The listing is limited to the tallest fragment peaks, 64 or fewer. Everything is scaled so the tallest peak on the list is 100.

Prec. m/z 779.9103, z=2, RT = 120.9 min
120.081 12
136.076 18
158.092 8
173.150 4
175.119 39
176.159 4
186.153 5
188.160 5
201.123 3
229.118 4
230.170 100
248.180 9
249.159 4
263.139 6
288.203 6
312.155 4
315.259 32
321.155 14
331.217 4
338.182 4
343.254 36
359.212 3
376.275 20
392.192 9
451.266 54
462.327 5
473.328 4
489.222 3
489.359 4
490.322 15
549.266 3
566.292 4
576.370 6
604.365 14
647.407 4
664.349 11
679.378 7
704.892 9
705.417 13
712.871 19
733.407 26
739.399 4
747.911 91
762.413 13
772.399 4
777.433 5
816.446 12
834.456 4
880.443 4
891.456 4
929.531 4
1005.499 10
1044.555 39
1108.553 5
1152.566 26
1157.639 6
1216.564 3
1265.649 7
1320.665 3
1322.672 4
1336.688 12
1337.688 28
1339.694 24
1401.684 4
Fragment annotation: immonium F 120.08, immonium Y 136.08, y1-NH3 158.09, y1 175.12, cleaved tag 230.17, a1 315.26, y2-NH3 321.16, y2 338.18, b1 343.25, y3 451.27, a2 462.33, b2 490.32, y4-NH3 549.27, y4 566.29, a3 576.37, b3 604.37, y5 679.38, a4 705.42, b4 733.41, precursor-CH4SO²⁺ 747.91, y6-CH4SO 762.41, b5-CH4SO 816.45, b5 880.44, y7-CH4SO 891.46, b6-CH4SO 929.53, y8-CH4SO 1005.50, b7-CH4SO 1044.56, b7 1108.55, y9-CH4SO 1152.57, b8-CH4SO 1157.64, y9 1216.56
Putative IDs:
#1 (tmt)-IFNEM(ox)LDLYR: firm, 99%
Modified residues: a TMT 6/10/11-plex tag on the N-terminus and oxidation on M5
Measured neutral mass: 1557.806 Da

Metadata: Sample from Drosophila melanogaster. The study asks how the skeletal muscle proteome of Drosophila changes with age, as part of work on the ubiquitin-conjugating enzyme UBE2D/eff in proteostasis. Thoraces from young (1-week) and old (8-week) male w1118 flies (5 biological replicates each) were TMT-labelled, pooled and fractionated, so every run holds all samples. Sample details: run type: fraction series; strain: w1118; material: thorax (skeletal muscle), male; mixed conditions: age 1 week and 8 weeks; fraction: 8. Proteolysis was carried out with trypsin. Tandem mass spectra were obtained on Orbitrap Fusion by means of HCD fragmentation.